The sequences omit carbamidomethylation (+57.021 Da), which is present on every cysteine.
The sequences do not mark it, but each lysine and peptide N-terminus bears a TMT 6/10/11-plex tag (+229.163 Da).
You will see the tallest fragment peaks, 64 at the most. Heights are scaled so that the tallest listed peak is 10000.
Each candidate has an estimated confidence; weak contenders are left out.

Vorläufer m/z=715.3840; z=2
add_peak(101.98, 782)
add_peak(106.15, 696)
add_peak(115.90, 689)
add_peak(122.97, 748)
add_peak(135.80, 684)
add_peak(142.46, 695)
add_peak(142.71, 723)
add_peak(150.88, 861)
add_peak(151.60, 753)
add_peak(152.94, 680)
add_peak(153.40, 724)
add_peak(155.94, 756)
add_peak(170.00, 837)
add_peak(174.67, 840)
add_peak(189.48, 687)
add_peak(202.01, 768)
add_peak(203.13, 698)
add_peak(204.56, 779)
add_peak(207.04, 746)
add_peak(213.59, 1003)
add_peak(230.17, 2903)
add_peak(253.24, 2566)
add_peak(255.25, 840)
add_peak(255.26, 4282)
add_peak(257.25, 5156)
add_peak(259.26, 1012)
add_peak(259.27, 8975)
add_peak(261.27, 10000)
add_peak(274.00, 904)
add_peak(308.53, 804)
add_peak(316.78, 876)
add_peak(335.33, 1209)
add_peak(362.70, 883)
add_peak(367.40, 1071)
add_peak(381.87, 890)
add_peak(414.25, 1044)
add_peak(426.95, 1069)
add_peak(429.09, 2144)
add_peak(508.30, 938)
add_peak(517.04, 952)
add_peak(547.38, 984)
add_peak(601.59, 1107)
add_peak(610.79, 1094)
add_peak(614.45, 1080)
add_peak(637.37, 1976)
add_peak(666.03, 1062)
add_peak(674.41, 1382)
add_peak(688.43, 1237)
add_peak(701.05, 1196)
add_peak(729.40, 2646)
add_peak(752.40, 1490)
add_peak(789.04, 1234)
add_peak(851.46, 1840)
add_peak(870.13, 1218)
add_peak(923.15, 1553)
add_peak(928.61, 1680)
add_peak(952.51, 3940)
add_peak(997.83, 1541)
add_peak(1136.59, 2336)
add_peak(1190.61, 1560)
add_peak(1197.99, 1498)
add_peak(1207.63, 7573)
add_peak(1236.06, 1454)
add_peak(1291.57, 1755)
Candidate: M(ox)TTVDSSSK - 0.90
Mods: oxidation on M1; Precursor mass error: -0.1 ppm; Backbone bonds with an ion: 4 of 8; Protein match: Uncharacterized protein (MGAL_10B081996, A0A8B6C387); Species: Mytilus galloprovincialis; Observed mass: 1428.753 Da
Identified fragments:
637.37: y4+
752.40: y5+
851.46: y6+
952.51: y7+
414.25: b2-CH4SO+
729.40: b5-CH4SO+
230.17: whole tag

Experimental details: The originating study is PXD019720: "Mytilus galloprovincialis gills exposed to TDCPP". Origin (species): Mytilus galloprovincialis. Conditions of this sample: run type: fraction series; material: gills; mixed conditions: control, solvent control (acetone) and TDCPP 10 µg/L at 7 and 28 days; extract: high pH reversed-phase peptide fraction; fraction: fraction 3. The protease used was trypsin. MS/MS acquired on LTQ Orbitrap Elite.